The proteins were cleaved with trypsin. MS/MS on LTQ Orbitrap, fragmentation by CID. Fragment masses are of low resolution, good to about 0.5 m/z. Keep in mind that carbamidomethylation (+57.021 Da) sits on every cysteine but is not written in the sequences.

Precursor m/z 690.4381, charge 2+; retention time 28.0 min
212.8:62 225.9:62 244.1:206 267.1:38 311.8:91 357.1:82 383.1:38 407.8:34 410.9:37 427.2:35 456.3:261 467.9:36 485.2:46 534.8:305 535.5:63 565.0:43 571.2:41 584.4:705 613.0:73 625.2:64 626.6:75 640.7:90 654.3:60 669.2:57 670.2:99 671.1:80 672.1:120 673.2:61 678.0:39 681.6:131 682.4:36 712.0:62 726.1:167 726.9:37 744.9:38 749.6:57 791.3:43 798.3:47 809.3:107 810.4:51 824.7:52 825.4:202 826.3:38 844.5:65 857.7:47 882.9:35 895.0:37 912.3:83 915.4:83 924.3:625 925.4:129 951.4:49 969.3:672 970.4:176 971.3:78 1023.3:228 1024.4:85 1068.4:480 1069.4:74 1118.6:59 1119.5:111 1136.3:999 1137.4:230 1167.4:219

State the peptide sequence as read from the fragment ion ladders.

The neutral mass of the precursor (m/z 690.4381, 2+) is 1378.862 Da.

Reading from the C-terminal end, the y series starts at water plus a proton (19.018):
y2 244.1: +225.1 = perhaps K/Q + P (order unknown)
y3 357.1: +113.0 = L/I
y5 571.2: +214.1 = perhaps D + V, or L/I + T (order unknown)
y6 670.2: +99.0 = V
y7 798.3: +128.1 = K/Q
y8 912.3: +114.0 = N
y9 969.3: +57.0 = G
y10 1068.4: +99.1 = V
y11 1167.4: +99.0 = V
Mass difference, last y ion to MH+: 212.5 = perhaps D + P, or L/I + V (order unknown)

Beginning at a proton (1.007), read the b ions from the N-terminus:
b2 212.8: +211.8 = perhaps D + P, or L/I + V (order unknown)
b3 311.8: +99.0 = V
b 467.9: +156.1 = perhaps R, or G + V (order unknown)
b 809.3: +341.4 = a stretch that the mass alone does not identify
b 924.3: +115.0 = D
b 1023.3: +99.0 = V
b 1136.3: +113.0 = L/I
From the final b ion to the full peptide (MH+, water subtracted): 225.6 = perhaps K/Q + P (order unknown)

These steps get as far as (211.8 Da)VVGN(K/Q)VDVL(225.1 Da), leaving the gaps open. Leu and Ile weigh the same, so both are written L.

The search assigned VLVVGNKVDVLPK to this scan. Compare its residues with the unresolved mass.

The gap of 211.8 is VL, calculated 212.152.
The gap of 225.1 is PK, calculated 225.148.
Whole peptide: calculated 1378.855 Da, measured 1378.862.

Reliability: very strong, 99%
What each peak is: y2 = 244.1 | y3 = 357.1 | y5 = 571.2 | y6 = 670.2 | y7 = 798.3 | y8 = 912.3 | y9 = 969.3 | y9(2+) = 485.2 | y10 = 1068.4 | y10(2+) = 534.8 | y11 = 1167.4 | y11(2+) = 584.4 | y12(2+) = 640.7 | b2 = 212.8 | b3 = 311.8 | b5 = 467.9 | b8 = 809.3 | b9 = 924.3 | b10 = 1023.3 | b11 = 1136.3 | y2-H2O = 225.9 | y9-H2O = 951.4 | b6-NH3 = 565.0 | b8-H2O = 791.3 | b11-H2O = 1118.6 | b11-NH3 = 1119.5 | a4 = 383.1 | y4 or y8(2+) = 456.3 | b8 13C = 810.4 | b9 13C = 925.4 | y9 13C = 970.4 | b10 13C = 1024.4 | y10 13C = 1069.4 | b11 13C = 1137.4